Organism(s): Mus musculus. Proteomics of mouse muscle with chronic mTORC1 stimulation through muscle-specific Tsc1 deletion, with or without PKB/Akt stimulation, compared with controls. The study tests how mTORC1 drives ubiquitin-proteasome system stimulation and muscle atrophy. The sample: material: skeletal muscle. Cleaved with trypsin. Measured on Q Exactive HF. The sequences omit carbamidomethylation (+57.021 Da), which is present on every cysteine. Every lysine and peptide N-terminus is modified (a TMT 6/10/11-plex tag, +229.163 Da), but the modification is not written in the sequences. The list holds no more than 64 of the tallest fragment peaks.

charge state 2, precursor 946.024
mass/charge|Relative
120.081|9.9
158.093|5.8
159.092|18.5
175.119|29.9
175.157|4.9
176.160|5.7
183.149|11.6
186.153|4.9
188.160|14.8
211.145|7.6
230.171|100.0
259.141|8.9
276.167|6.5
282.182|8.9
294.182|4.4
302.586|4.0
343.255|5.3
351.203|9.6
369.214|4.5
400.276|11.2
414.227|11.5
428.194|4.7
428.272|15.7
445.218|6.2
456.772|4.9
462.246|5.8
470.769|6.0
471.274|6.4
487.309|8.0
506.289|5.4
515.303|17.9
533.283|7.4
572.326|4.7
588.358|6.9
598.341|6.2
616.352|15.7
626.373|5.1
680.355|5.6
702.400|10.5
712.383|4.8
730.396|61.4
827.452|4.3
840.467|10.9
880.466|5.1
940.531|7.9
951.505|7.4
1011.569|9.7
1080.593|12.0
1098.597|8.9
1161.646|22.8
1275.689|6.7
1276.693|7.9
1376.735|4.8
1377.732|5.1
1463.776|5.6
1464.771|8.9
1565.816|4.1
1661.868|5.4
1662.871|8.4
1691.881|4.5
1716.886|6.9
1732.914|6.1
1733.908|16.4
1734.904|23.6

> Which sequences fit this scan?
  PTSTNPIASIFAWTR - 0.99

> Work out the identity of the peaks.
175.12 [y(1) +R]; 276.17 [y(2) +T]; 462.25 [y(3) +W]; 533.28 [y(4) +A]; 680.36 [y(5) +F]; 880.47 [y(7) +SI]; 951.51 [y(8) +A]; 1161.65 [y(10) +PI]; 1275.69 [y(11) +N]; 1376.74 [y(12) +T]; 1463.78 [y(13) +S]; 428.27 [b(2) +PT]; 515.30 [b(3) +S]; 616.35 [b(4) +T]; 730.40 [b(5) +N]; 827.45 [b(6) +P]; 940.53 [b(7) +I]; 1011.57 [b(8) +A]; 1098.60 [b(9) +S]; 158.09 [y(1)-17]; 259.14 [y(2)-17]; 445.22 [y(3)-17]; 572.33 [y(10)-18^2]; 598.34 [b(4)-18]; 712.38 [b(5)-18]; 1080.59 [b(9)-18]; 400.28 [a(2)]; 487.31 [a(3)]; 588.36 [a(4)]; 702.40 [a(5)]; 183.15 [internal-PI-28]; 211.15 [internal-PI]; 282.18 [internal-PIA]; 369.21 [internal-PIAS]; 120.08 [Imm-F]; 159.09 [Imm-W]; 230.17 [cleaved tag]; 1276.69 [y(11) iso1]; 1377.73 [y(12) iso1]; 1464.77 [y(13) iso1]